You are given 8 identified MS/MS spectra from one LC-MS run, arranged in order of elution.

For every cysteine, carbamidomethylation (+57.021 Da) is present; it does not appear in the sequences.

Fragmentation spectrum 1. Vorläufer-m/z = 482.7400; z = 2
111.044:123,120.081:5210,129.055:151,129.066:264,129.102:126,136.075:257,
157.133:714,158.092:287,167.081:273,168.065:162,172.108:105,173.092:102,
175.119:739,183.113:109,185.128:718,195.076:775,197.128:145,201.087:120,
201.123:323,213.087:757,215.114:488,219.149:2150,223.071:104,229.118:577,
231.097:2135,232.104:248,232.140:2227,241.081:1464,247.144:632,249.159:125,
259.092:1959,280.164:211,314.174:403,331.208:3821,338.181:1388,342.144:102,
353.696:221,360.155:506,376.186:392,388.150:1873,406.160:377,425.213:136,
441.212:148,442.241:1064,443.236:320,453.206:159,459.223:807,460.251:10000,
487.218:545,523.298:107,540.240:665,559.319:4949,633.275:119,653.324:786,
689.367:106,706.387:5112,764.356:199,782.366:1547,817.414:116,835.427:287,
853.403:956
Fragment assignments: 175.119 (y1), 232.140 (y2), 331.208 (y3), 460.251 (y4), 559.319 (y5), 280.164 (y5 2+), 706.387 (y6), 353.696 (y6 2+), 835.427 (y7), 259.092 (b2), 406.160 (b3), 158.092 (y1-NH3), 215.114 (y2-NH3), 442.241 (y4-H2O), 689.367 (y6-NH3), 817.414 (y7-H2O), 241.081 (b2-H2O), 388.150 (b3-H2O), 487.218 (b4-H2O), 231.097 (a2), 201.123 (int VE-CO), 219.149 (int FV-CO), 229.118 (int VE), 247.144 (int FV), 376.186 (int EFV), 120.081 (immonium F)
Proposed peptide: EEFVEVGR 0.99
Precursor mass error: -0.7 ppm; Organism: Homo sapiens

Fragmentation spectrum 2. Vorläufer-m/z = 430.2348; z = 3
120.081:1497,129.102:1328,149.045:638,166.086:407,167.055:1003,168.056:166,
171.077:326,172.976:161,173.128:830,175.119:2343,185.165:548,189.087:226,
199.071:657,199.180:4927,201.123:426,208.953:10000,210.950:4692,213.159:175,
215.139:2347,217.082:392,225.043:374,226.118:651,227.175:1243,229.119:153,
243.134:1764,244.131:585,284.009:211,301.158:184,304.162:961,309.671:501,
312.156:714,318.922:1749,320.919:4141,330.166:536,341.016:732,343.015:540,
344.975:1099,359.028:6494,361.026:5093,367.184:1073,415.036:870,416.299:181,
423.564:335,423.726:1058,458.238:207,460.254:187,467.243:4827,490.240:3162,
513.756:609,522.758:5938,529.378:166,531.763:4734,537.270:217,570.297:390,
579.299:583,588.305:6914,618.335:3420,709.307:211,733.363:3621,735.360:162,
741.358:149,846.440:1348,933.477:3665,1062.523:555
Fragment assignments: 175.119 (y1), 304.162 (y2), 490.240 (y3), 618.335 (y4), 309.671 (y4 2+), 733.363 (y5), 367.184 (y5 2+), 846.440 (y6), 423.726 (y6 2+), 933.477 (y7), 467.243 (y7 2+), 1062.523 (y8), 531.763 (y8 2+), 588.305 (y9 2+), 227.175 (b2), 301.158 (y4-NH3 2+), 458.238 (y7-H2O 2+), 522.758 (y8-H2O 2+), 579.299 (y9-H2O 2+), 199.180 (a2), 173.128 (int SL-CO), 189.087 (int ES-CO), 199.071 (int ES-H2O), 201.123 (int SL), 215.139 (int LE-CO), 217.082 (int ES), 229.119 (int LD), 243.134 (int LE), 244.131 (int DK), 312.156 (int LES-H2O), 330.166 (int LES)
Proposed peptide: ILESLDKWER 0.99
Precursor mass error: +0.2 ppm; Organism: Homo sapiens

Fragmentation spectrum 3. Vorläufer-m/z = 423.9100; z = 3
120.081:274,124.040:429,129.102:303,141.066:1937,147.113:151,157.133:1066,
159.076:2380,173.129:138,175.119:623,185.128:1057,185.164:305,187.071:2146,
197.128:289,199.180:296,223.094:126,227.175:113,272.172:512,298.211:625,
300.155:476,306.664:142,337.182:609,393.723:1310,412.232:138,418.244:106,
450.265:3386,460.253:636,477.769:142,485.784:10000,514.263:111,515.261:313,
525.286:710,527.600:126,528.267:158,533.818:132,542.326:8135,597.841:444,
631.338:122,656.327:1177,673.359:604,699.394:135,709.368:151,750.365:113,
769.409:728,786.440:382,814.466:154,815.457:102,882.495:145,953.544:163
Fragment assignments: 175.119 (y1), 272.172 (y2), 673.359 (y5), 337.182 (y5 2+), 786.440 (y6), 393.723 (y6 2+), 450.265 (y7 2+), 485.784 (y8 2+), 187.071 (b2), 300.155 (b3), 525.286 (y4-NH3), 656.327 (y5-NH3), 769.409 (y6-NH3), 882.495 (y7-NH3), 533.818 (y9-NH3 2+), 597.841 (y10-H2O 2+), 159.076 (a2), 157.133 (int IA-CO), 185.128 (int IA), 199.180 (int LL-CO), 227.175 (int LL), 298.211 (int IAL)
Proposed peptide: GEIALLMNRPR 0.98
Precursor mass error: +4.6 ppm; Organism: Homo sapiens

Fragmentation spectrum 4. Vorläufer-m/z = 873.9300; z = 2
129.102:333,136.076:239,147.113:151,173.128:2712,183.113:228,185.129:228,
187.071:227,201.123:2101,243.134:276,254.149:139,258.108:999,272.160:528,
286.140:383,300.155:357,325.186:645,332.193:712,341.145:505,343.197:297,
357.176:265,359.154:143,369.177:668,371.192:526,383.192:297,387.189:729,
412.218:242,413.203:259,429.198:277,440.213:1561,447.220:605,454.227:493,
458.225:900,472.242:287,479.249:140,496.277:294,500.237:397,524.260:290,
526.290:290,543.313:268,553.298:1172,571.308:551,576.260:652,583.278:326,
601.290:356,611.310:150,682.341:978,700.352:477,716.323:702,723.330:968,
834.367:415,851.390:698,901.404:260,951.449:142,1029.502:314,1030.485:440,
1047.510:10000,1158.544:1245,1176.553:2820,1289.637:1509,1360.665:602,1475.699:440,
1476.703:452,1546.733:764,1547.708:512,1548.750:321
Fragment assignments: 147.113 (y1), 332.193 (y3), 447.220 (y4), 576.260 (y5), 723.330 (y6), 851.390 (y7), 1047.510 (y9), 524.260 (y9 2+), 1176.553 (y10), 1289.637 (y11), 1360.665 (y12), 1475.699 (y13), 1546.733 (y14), 201.123 (b2), 272.160 (b3), 387.189 (b4), 458.225 (b5), 571.308 (b6), 700.352 (b7), 129.102 (y1-H2O), 834.367 (y7-NH3), 1029.502 (y9-H2O), 1030.485 (y9-NH3), 1158.544 (y10-H2O), 183.113 (b2-H2O), 254.149 (b3-H2O), 369.177 (b4-H2O), 440.213 (b5-H2O), 553.298 (b6-H2O), 682.341 (b7-H2O), 173.128 (a2), 543.313 (a6), 185.129 (int AL), 187.071 (int AD), 243.134 (int LE), 258.108 (int ADA), 286.140 (int VAD), 300.155 (int DAL), 325.186 (int PVQ), 357.176 (int VADA), 371.192 (int ADAL), 429.198 (int DALE), 454.227 (int EPVQ), 716.323 (int PVQFED), 1476.703 (y13 isotope)
Proposed peptide: TVADALEPVQFEDGQK 0.99
Precursor mass error: -1.0 ppm; Organism: Homo sapiens

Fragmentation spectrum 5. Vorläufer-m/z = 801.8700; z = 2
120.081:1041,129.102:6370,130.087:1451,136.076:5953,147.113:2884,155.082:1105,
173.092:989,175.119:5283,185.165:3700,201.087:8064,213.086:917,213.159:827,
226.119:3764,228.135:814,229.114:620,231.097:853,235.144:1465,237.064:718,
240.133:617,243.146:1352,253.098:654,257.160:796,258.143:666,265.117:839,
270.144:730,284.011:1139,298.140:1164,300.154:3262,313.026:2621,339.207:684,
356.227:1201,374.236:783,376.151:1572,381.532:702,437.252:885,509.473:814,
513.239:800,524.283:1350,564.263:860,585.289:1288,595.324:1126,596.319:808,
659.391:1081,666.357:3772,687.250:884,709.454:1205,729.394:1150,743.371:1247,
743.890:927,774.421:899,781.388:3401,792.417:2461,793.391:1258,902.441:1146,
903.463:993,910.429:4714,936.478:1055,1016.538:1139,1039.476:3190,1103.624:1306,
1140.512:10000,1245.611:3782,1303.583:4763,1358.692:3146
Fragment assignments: 175.119 (y1), 437.252 (y3), 524.283 (y4), 595.324 (y5), 666.357 (y6), 781.388 (y7), 910.429 (y8), 1039.476 (y9), 1140.512 (y10), 1303.583 (y11), 201.087 (b2), 300.154 (b3), 564.263 (b5), 257.160 (y2-NH3), 173.092 (a2), 213.086 (int TE-H2O), 231.097 (int TE), 265.117 (int YT), 136.076 (immonium Y)
Proposed peptide: AEVYTEEDAASYVR 0.99
Precursor mass error: +2.8 ppm; Organism: Homo sapiens

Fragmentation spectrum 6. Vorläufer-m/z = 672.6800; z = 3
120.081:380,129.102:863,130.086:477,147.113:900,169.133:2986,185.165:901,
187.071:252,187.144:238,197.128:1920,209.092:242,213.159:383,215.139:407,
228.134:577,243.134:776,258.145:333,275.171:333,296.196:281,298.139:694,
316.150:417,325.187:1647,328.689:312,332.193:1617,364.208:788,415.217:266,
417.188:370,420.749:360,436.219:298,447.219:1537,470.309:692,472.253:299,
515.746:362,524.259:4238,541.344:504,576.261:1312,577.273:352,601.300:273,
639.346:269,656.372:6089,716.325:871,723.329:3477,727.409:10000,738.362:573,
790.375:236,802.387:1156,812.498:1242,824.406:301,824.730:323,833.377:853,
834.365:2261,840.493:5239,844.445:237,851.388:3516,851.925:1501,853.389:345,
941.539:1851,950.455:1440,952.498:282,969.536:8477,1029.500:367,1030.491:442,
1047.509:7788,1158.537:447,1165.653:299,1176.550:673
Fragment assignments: 147.113 (y1), 275.171 (y2), 332.193 (y3), 447.219 (y4), 576.261 (y5), 723.329 (y6), 851.388 (y7), 950.455 (y8), 1047.509 (y9), 524.259 (y9 2+), 1176.550 (y10), 470.309 (b4), 541.344 (b5), 656.372 (b6), 328.689 (b6 2+), 727.409 (b7), 364.208 (b7 2+), 840.493 (b8), 420.749 (b8 2+), 969.536 (b9), 1165.653 (b11), 129.102 (y1-H2O), 130.086 (y1-NH3), 258.145 (y2-NH3), 833.377 (y7-H2O), 834.365 (y7-NH3), 417.188 (y7-H2O 2+), 1029.500 (y9-H2O), 1030.491 (y9-NH3), 515.746 (y9-NH3 2+), 1158.537 (y10-H2O), 639.346 (b6-NH3), 812.498 (a8), 941.539 (a9), 169.133 (int PV-CO), 187.071 (int AD), 187.144 (int LT-CO), 197.128 (int PV), 215.139 (int LT), 228.134 (int VQ), 243.134 (int LE), 325.187 (int PVQ), 472.253 (int PVQF), 601.300 (int PVQFE), 716.325 (int PVQFED), 120.081 (immonium F)
Proposed peptide: RLTVADALEPVQFEDGQK 0.90
Precursor mass error: -7.0 ppm; Organism: Homo sapiens

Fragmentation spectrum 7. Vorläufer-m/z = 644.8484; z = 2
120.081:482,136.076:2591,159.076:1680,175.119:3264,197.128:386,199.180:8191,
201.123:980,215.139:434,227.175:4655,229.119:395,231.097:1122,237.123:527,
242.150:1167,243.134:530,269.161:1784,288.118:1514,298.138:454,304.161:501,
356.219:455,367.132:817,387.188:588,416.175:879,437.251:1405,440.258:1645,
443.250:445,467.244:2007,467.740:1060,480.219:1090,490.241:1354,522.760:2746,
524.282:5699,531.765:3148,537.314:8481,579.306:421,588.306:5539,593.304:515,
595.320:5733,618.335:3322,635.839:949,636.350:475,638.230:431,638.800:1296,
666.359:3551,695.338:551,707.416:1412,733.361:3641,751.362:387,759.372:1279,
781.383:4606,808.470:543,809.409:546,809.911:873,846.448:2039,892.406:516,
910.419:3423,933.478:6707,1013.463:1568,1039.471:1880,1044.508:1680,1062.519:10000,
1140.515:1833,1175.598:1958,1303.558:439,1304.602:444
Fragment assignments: 175.119 (y1), 304.161 (y2), 490.241 (y3), 618.335 (y4), 733.361 (y5), 846.448 (y6), 933.478 (y7), 467.244 (y7 2+), 1062.519 (y8), 531.765 (y8 2+), 1175.598 (y9), 588.306 (y9 2+), 227.175 (b2), 356.219 (b3), 443.250 (b4), 1044.508 (y8-H2O), 522.760 (y8-H2O 2+), 579.306 (y9-H2O 2+), 199.180 (a2), 635.839 (parent-H2O 2+), 201.123 (int SL), 215.139 (int LE-CO), 229.119 (int LD), 243.134 (int LE)
Proposed peptide: ILESLDKWER 0.99
Precursor mass error: -0.0 ppm; Organism: Homo sapiens

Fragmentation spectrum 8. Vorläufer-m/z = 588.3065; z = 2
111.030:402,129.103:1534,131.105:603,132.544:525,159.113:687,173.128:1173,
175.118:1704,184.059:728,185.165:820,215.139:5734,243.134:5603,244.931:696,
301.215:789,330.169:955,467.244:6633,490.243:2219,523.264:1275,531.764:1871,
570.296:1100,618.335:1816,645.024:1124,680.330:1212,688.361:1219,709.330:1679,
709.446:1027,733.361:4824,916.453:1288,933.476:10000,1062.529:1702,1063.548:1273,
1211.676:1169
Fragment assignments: 175.118 (y1), 490.243 (y3), 618.335 (y4), 733.361 (y5), 933.476 (y7), 467.244 (y7 2+), 1062.529 (y8), 531.764 (y8 2+), 243.134 (b2), 330.169 (b3), 916.453 (y7-NH3), 215.139 (a2)
Proposed peptide: LESLDKWER 0.99
Precursor mass error: +0.2 ppm; Organism: Homo sapiens

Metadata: Source species: Homo sapiens. Fragmentation mode: HCD.